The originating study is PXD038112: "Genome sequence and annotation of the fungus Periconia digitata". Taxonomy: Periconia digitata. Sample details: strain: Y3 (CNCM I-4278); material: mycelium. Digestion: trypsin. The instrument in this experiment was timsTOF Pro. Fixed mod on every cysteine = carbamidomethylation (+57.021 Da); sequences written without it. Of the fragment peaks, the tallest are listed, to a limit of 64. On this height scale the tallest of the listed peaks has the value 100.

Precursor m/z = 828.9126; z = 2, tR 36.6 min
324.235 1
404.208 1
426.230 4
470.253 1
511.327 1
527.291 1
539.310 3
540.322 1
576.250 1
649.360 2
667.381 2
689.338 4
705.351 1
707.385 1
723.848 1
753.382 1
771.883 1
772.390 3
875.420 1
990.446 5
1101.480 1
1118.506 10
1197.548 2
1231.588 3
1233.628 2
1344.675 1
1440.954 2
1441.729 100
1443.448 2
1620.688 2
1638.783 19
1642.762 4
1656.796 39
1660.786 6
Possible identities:
1. NTPLLQDWLGDDAAK (prob. 99%)
Molecular formula: C73H113N19O25 | Theoretical neutral mass: 1655.8155 Da | Explained intensity: 61% | Bond coverage: 10 of 14 | Protein match: Uncharacterized protein (PDIGIT_LOCUS12783, A0A9W4XT26) | Neutral mass: 1655.811 Da | Order not fixed by the main ion series: G10-D11, D12-K15
Annotation: 404.208 (y4); 426.230 (b4); 539.310 (b5); 576.250 (y6); 649.360 (b6-H2O); 667.381 (b6); 689.338 (y7); 771.883 (y14++); 875.420 (y8); 990.446 (y9); 1101.480 (y10-NH3); 1118.506 (y10); 1231.588 (y11); 1344.675 (y12); 1441.729 (y13)